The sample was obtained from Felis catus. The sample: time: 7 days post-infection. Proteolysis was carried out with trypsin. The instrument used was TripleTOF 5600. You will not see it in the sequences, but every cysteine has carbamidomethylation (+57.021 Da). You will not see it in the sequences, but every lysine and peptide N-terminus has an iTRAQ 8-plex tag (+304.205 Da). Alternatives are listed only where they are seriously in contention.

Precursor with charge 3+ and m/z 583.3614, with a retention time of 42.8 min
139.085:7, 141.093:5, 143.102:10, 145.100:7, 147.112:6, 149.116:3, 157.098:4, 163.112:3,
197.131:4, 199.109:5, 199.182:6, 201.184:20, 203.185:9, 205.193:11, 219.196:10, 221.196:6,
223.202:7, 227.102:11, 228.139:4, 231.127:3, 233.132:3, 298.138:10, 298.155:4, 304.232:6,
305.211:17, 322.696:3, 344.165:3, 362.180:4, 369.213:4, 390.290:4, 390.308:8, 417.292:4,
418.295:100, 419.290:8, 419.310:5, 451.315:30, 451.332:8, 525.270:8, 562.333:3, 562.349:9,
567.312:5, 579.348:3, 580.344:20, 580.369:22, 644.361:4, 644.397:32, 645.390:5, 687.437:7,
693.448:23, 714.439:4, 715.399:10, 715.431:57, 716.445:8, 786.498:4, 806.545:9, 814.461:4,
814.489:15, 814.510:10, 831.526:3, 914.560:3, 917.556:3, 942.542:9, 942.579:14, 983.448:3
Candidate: LPEAVQLIEK (99%)
Theoretical neutral mass: 1747.0705 Da | Error: -4.6 ppm | Bonds covered: 8 of 9 | Protein: Gamma-soluble NSF attachment protein (NAPG, A0ABI7W8V1)
Peaks accounted for:
m/z 451.315: y1
m/z 580.369: y2
m/z 693.448: y3
m/z 806.545: y4
m/z 418.295: b1
m/z 644.397: b3
m/z 715.431: b4
m/z 814.489: b5
m/z 942.542: b6
m/z 562.349: y2-H2O
m/z 917.556: y5-NH3
m/z 390.308: a1
m/z 687.437: a4
m/z 914.560: a6
m/z 199.109: int(PE-CO)
m/z 227.102: int(PE)
m/z 525.270: int(PEAVQ)